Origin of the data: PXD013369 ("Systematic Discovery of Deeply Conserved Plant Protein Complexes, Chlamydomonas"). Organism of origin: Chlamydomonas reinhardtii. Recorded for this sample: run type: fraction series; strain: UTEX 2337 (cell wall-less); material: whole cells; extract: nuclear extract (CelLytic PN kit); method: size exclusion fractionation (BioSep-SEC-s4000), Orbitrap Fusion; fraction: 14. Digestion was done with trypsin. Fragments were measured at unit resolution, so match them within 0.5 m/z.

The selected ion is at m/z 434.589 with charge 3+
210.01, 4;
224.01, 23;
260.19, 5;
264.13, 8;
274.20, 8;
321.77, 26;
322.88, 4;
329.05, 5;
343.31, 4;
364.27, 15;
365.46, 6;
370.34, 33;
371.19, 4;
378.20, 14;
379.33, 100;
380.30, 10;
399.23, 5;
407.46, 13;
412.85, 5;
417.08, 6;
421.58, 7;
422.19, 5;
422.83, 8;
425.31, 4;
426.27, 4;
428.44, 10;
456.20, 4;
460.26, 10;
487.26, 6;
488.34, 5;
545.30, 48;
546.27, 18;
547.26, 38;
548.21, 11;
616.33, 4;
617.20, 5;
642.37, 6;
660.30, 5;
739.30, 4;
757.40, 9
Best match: KLMTAPLSAELK 90%
Modifications: none | Monoisotopic mass: 1300.7425 Da | Matched intensity: 65% | Backbone bonds with an ion: 5 of 11 | Taxon: Chlamydomonas reinhardtii | Precursor neutral mass: 1300.745 Da | Order not shown by the fragments: K1-A5, A9-E10, L11-K12
Peak labels: 260.19: y2, 274.20: y5++, 321.77: b6++ or y6-H2O++, 370.34: y7-H2O++, 378.20: b7++, 379.33: y7++, 460.26: y4, 545.30: b5, 546.27: b5 M+1, 547.26: y5, 548.21: y5 M+1, 642.37: b6, 660.30: y6, 757.40: y7